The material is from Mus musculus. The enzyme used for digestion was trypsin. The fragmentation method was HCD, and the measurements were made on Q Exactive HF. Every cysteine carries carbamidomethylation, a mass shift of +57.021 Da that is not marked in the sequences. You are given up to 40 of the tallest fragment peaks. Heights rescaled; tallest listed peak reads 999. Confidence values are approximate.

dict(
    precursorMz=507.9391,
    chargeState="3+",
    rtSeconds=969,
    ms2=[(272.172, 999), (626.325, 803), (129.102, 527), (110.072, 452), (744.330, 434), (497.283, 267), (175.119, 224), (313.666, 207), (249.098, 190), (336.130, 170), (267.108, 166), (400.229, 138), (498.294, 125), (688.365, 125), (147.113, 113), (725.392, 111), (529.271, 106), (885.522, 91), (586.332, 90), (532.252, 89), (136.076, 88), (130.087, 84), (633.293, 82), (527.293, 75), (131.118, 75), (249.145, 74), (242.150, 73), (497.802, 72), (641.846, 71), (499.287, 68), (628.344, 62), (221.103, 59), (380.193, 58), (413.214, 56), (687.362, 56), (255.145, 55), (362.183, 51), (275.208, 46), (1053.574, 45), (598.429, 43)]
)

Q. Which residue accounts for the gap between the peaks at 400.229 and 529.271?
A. The gap equals 129.042 and corresponds to glutamate (E), which has a residue mass of 129.043.

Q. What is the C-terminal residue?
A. R, that is, arginine.

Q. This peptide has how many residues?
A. 13 residues.

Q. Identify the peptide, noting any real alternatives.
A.
1. EHISTTKVPEQPR (confidence 0.99)

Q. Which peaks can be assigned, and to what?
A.
y1+	175.119
y2+	272.172
y3+	400.229
y4+	529.271
y5+	626.325
y5++	313.666
y6+	725.392
b2+	267.108
b3+	380.193
y2-NH3+	255.145
y12-NH3++	688.365
b2-H2O+	249.098
b3-H2O+	362.183
imm. H	110.072